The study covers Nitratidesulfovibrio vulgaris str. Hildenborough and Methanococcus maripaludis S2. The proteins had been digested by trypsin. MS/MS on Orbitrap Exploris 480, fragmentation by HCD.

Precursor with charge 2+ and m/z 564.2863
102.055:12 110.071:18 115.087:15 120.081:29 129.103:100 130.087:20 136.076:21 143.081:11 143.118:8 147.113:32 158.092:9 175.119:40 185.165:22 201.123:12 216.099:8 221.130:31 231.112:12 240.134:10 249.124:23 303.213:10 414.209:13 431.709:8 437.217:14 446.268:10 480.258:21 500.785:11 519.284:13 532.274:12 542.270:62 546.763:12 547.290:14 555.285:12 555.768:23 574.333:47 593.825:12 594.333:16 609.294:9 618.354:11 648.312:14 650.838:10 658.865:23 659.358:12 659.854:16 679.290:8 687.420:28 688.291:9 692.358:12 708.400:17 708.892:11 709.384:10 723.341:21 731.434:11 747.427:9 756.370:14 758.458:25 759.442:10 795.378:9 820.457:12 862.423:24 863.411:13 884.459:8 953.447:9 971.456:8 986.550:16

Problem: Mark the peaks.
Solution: 102.055: imm(E), 120.081: imm(F), 158.092: y1-NH3+, 175.119: y1+, 221.130: a2+, 231.112: b2-H2O+, 249.124: b2+, 431.709: y7-NH3++, 480.258: y4+, 555.285: precursor-H2O++, 555.768: precursor-NH3++, 609.294: y5+, 648.312: b5+, 723.341: y6+, 795.378: b6+, 862.423: y7-NH3+, 953.447: b8+

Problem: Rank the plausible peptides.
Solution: TFRNEFTGR (99%)